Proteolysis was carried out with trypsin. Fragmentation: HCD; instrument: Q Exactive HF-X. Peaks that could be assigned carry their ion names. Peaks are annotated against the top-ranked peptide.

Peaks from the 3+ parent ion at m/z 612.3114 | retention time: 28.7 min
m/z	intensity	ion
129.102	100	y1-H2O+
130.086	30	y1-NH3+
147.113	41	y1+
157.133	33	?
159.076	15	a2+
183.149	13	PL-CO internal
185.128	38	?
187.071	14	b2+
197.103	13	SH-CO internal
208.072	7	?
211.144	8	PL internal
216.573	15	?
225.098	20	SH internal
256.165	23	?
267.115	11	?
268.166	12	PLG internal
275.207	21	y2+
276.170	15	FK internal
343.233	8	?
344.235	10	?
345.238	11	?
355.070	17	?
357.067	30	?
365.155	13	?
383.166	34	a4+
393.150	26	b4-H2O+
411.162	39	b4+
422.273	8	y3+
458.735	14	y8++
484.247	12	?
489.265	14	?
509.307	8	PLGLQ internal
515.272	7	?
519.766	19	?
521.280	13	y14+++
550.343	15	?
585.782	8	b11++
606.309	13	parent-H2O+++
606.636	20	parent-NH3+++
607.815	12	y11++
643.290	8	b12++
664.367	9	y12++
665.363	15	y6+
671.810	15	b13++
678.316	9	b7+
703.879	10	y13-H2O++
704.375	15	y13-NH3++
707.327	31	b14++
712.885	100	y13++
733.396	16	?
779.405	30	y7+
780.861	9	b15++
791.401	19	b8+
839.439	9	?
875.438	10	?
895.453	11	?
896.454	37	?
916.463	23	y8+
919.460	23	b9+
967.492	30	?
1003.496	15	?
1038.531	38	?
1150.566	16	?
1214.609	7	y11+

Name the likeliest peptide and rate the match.
DASHPLGLQHNDGAFKK
Chance of being right: 0.99